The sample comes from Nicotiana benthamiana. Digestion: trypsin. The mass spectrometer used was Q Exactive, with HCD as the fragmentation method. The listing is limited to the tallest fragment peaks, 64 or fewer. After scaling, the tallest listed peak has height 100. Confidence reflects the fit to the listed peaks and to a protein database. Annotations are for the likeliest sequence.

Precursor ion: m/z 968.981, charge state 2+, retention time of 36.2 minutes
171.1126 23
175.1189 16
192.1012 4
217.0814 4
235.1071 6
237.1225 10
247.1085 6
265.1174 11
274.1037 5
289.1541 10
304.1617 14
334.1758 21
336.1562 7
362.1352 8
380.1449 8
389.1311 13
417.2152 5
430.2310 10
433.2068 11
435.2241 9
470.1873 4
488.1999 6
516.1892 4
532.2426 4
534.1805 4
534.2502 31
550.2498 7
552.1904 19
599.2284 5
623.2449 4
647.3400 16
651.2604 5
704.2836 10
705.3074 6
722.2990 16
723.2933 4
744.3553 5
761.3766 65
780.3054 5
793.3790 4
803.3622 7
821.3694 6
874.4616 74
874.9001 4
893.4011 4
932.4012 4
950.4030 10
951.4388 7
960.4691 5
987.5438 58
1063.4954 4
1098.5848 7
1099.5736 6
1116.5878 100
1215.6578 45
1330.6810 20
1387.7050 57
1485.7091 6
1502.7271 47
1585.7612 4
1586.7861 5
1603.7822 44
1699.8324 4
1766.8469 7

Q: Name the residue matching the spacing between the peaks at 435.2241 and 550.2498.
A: The difference is 115.0257, which corresponds to aspartate (D), residue mass 115.0269.

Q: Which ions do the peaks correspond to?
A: 175.1189 is y1 +R; 304.1617 is y2 +E; 433.2068 is y3 +E; 534.2502 is y4 +T; 647.3400 is y5 +L; 761.3766 is y6 +N; 874.4616 is y7 +I; 987.5438 is y8 +I; 1116.5878 is y9 +E; 1215.6578 is y10 +V; 1330.6810 is y11 +D; 1387.7050 is y12 +G; 1502.7271 is y13 +D; 1603.7822 is y14 +T; 1766.8469 is y15 +Y; 171.1126 is b2 +VA; 334.1758 is b3 +Y; 435.2241 is b4 +T; 550.2498 is b5 +D; 722.2990 is b7 +GD; 821.3694 is b8 +V; 950.4030 is b9 +E; 1063.4954 is b10 +I; 744.3553 is y6-NH3; 1098.5848 is y9-H2O; 1099.5736 is y9-NH3; 1485.7091 is y13-NH3; 1585.7612 is y14-H2O; 793.3790 is y14-H2O++; 417.2152 is b4-H2O; 532.2426 is b5-H2O; 704.2836 is b7-H2O; 803.3622 is b8-H2O; 932.4012 is b9-H2O; 960.4691 is precursor-NH3++; 217.0814 is internal TD; 235.1071 is internal AY; 237.1225 is internal YT-CO; 247.1085 is internal YT-H2O; 265.1174 is internal YT; 274.1037 is internal TDG; 336.1562 is internal AYT; 362.1352 is internal YTD-H2O; 380.1449 is internal YTD; 389.1311 is internal TDGD

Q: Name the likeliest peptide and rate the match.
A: {"VAYTDGDVEIINLTEER": 0.99}